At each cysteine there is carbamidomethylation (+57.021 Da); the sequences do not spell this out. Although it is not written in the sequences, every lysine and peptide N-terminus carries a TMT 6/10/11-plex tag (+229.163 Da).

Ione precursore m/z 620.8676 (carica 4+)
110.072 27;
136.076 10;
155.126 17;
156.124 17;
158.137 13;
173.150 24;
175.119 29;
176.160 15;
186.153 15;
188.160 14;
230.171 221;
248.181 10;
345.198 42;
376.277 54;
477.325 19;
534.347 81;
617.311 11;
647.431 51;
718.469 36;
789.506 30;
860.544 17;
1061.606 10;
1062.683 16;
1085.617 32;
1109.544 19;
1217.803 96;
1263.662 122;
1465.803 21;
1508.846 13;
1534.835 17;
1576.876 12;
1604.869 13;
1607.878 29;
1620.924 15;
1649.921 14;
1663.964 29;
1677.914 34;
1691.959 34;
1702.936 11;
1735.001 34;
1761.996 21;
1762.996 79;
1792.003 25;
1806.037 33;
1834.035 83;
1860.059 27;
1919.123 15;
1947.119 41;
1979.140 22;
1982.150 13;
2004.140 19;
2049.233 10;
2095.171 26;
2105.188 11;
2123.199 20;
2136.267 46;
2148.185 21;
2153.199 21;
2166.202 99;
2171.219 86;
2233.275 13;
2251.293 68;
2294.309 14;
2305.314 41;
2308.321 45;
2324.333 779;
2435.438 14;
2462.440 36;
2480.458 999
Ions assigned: 376.277 y1 +K; 477.325 y2 +T; 534.347 y3 +G; 647.431 y4 +L; 718.469 y5 +A; 789.506 y6 +A; 860.544 y7 +A; 1217.803 y8 +K; 2049.233 y14; 2136.267 y15 +S; 345.198 b1 +D; 617.311 b4 +SGQ; 1061.606 b6 +SK; 1263.662 b8 +SD; 1620.924 b9 +K; 1691.959 b10 +A; 1762.996 b11 +A; 1834.035 b12 +A; 1947.119 b13 +L; 2004.140 b14 +G; 2105.188 b15 +T; 1663.964 a10; 1735.001 a11; 1806.037 a12; 1919.123 a13; 2480.458 p; 230.171 cleaved tag
Proposed sequence: DSGQSKSDKAAALGTK (near certain, 99%)
Modifications: only the fixed ones
Formula: C95[13C]16H190N24[15N]4O34
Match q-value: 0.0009
Observed mass: 2479.441 Da

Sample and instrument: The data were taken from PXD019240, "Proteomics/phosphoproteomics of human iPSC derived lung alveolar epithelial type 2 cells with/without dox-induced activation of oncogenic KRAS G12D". The analysed material came from Homo sapiens. Human iPSC-derived alveolar epithelial type 2 cells (iAEC2s) engineered with a doxycycline-inducible oncogenic KRAS G12D cassette were used to model the earliest events of lung adenocarcinoma initiation. Dox-exposed and vehicle-exposed cells were compared by TMT-labelled deep proteomics and phosphoproteomics; all eight samples were pooled in one TMT set, so every run holds both conditions. The proteins underwent trypsin digestion. The experiment used Q Exactive HF-X as its mass spectrometer. Fragment m/z values are singly charged equivalents where a charge could be assigned, and as recorded otherwise.